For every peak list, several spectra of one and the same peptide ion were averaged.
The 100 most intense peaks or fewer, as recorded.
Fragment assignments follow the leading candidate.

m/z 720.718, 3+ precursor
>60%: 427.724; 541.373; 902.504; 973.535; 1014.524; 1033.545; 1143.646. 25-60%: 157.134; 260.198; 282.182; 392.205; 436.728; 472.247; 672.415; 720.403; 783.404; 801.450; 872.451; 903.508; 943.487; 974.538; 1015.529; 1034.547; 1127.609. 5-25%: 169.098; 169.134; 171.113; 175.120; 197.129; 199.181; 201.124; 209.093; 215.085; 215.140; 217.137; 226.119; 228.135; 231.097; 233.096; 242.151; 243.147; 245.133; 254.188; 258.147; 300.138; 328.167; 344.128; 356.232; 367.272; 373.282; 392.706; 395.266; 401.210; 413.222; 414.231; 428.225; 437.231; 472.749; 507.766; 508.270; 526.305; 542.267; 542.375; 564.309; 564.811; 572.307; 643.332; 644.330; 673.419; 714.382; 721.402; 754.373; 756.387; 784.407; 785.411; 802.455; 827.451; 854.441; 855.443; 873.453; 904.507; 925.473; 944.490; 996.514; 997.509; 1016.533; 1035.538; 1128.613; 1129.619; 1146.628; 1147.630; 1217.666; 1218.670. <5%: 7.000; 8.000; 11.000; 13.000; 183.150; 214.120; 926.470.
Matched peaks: y2+ +IK (260.198) | y3+ +I (373.282) | y5+ +PA (541.373) | y6+ +M (672.415) | y7+ +E (801.450) | y8+ +T (902.504) | y9+ +M (1033.545) | y10+ +L (1146.628) | y11+ +A (1217.666) | b2+ +NK (243.147) | b3+ +I (356.232) | b5+ +TD (572.307) | b7+ +AA (714.382) | b8++ +S (401.210) | b9+ +A (872.451) | b9++ (436.728) | b10+ +A (943.487) | b10++ (472.247) | b11+ +A (1014.524) | b11++ (507.766) | b12+ +L (1127.609) | b12++ (564.309) | y10-H2O++ (564.811) | b2-NH3+ (226.119) | b8-H2O+ (783.404) | b8-H2O++ (392.205) | b9-H2O+ (854.441) | b9-H2O++ (427.724) | b10-H2O+ (925.473) | b11-H2O+ (996.514) | int(PA) (169.098) | int(IT-H2O) (197.129) | int(AAA) (214.120) | int(MT-H2O) (215.085) | int(IT) (215.140) | int(LM-CO) (217.137) | int(TE) (231.097) | int(MT) (233.096) | int(LM) (245.133) | int(PAI) (282.182) | int(MPA) (300.138) | int(PAII) (395.266) | int(MPAI) (413.222) | b8-H2O++ iso1 (392.706) | b9-H2O++ iso1 (428.225) | b9++ iso1 (437.231) | b10++ iso1 (472.749) | b11++ iso1 (508.270) | y5+ iso1 (542.375) | y6+ iso1 (673.419) | b8-H2O+ iso1 (784.407) | b8-H2O+ iso2 (785.411) | y7+ iso1 (802.455) | b9-H2O+ iso1 (855.443) | b9+ iso1 (873.453) | y8+ iso1 (903.508) | y8+ iso2 (904.507) | b10-H2O+ iso1 (926.470) | b10+ iso1 (944.490) | b11-H2O+ iso1 (997.509) | b11+ iso1 (1015.529) | b11+ iso2 (1016.533) | y9+ iso1 (1034.547) | y9+ iso2 (1035.538) | b12+ iso1 (1128.613) | b12+ iso2 (1129.619) | y10+ iso1 (1147.630) | y11+ iso1 (1218.670)
Proposed peptide: NKITDAASAAALMTEMPAIIK
Confidence: high
PTMs: none | Intensity explained: 76% | Protein match: Protein YffB (yffB, P24178) | Position in protein: 71-91 | Taxon: Escherichia coli

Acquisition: The sample originates from Escherichia coli. Fragmentation method: HCD.